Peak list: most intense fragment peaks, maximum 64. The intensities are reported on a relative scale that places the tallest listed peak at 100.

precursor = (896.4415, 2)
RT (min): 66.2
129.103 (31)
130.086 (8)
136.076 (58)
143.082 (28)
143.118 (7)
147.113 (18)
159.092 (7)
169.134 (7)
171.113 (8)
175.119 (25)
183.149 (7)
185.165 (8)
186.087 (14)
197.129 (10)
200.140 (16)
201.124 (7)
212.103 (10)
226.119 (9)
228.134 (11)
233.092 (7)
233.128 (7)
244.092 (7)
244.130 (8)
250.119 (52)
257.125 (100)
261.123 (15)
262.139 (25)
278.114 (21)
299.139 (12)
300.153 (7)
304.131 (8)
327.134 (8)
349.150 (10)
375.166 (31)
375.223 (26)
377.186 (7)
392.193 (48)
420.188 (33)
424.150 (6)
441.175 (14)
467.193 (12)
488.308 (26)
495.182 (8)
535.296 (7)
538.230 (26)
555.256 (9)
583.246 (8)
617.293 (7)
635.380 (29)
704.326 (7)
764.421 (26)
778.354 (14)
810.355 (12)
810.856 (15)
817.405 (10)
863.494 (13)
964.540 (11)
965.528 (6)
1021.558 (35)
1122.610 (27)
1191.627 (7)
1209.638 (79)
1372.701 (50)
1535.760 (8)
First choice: AANYYSTGTVEFLLDK [firm, 99%]
Modified residues: none
Formula: C82H122N18O27
Calculated monoisotopic mass: 1790.8727 Da
Mass error: -2.4 ppm
Share of listed intensity explained: 71%
Bonds covered: 14 of 15
Neutral mass: 1790.868 Da
Residues the ladder does not order: none
What each peak is:
129.103 (31) y1-H2O
130.086 (8) y1-NH3
136.076 (58) immonium Y
143.082 (28) b2
143.118 (7) unassigned
147.113 (18) y1
159.092 (7) unassigned
169.134 (7) unassigned
171.113 (8) unassigned
175.119 (25) unassigned
183.149 (7) unassigned
185.165 (8) unassigned
186.087 (14) internal AN
197.129 (10) unassigned
200.140 (16) unassigned
201.124 (7) internal TV
212.103 (10) unassigned
226.119 (9) unassigned
228.134 (11) unassigned
233.092 (7) unassigned
233.128 (7) unassigned
244.092 (7) unassigned
244.130 (8) y2-H2O
250.119 (52) internal NY-CO
257.125 (100) b3
261.123 (15) unassigned
262.139 (25) y2
278.114 (21) internal NY
299.139 (12) internal YY-CO
300.153 (7) unassigned
304.131 (8) unassigned
327.134 (8) internal YY
349.150 (10) internal ANY
375.166 (31) unassigned
375.223 (26) y3
377.186 (7) unassigned
392.193 (48) a4
420.188 (33) b4
424.150 (6) unassigned
441.175 (14) internal NYY
467.193 (12) unassigned
488.308 (26) y4
495.182 (8) unassigned
535.296 (7) unassigned
538.230 (26) unassigned
555.256 (9) a5
583.246 (8) b5
617.293 (7) unassigned
635.380 (29) y5
704.326 (7) unassigned
764.421 (26) y6
778.354 (14) unassigned
810.355 (12) unassigned
810.856 (15) unassigned
817.405 (10) unassigned
863.494 (13) y7
964.540 (11) y8
965.528 (6) unassigned
1021.558 (35) y9
1122.610 (27) y10
1191.627 (7) y11-H2O
1209.638 (79) y11
1372.701 (50) y12
1535.760 (8) y13

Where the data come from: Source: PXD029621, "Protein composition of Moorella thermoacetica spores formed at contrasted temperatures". Origin (species): Moorella thermoacetica ATCC 39073. Recorded for this sample: strain: ATCC 39073; material: spores; treatment: sporulation at 55 °C; medium: meat liver agar; extract: total spore protein extract. Digestion: trypsin. Fragmentation by HCD; spectra measured on Exactive Plus.